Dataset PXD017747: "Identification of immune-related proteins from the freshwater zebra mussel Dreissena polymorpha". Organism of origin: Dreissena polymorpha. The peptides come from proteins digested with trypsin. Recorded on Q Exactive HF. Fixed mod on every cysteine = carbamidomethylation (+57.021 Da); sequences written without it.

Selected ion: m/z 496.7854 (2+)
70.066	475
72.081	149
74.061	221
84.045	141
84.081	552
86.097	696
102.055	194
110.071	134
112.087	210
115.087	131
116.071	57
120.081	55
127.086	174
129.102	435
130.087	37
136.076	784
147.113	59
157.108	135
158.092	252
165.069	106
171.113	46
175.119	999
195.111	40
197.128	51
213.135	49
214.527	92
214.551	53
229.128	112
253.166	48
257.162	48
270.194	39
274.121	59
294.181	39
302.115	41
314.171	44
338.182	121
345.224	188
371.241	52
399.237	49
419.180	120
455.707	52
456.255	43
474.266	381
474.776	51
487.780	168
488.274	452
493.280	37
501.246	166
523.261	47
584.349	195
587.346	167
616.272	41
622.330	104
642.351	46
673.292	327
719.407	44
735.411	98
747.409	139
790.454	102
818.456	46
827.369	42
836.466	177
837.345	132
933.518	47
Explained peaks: 175.119 (y1 +R), 523.261 (y4 +NYA), 622.330 (y5 +V), 735.411 (y6 +L), 836.466 (y7 +T), 371.241 (b3 +RTL), 584.349 (b5 +VN), 747.409 (b6 +Y), 818.456 (b7 +A), 157.108 (y1-H2O), 158.092 (y1-NH3), 229.128 (y2-NH3), 790.454 (a7), 487.780 (p-H2O++), 488.274 (p-NH3++), 72.081 (V immonium), 74.061 (T immonium), 86.097 (L/I immonium), 112.087 (R-NH3 immonium), 136.076 (Y immonium)
Possible peptides:
- RTLVNYAR: very high, 99%
PTMs: none
Molecular formula: C43H73N15O12
Mass error: -0.1 ppm
Intensity explained: 49%
Cleavages seen: 7 of 7
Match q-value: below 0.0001
Species: Dreissena polymorpha
Measured neutral mass: 991.556 Da
Order not fixed by the main ion series: none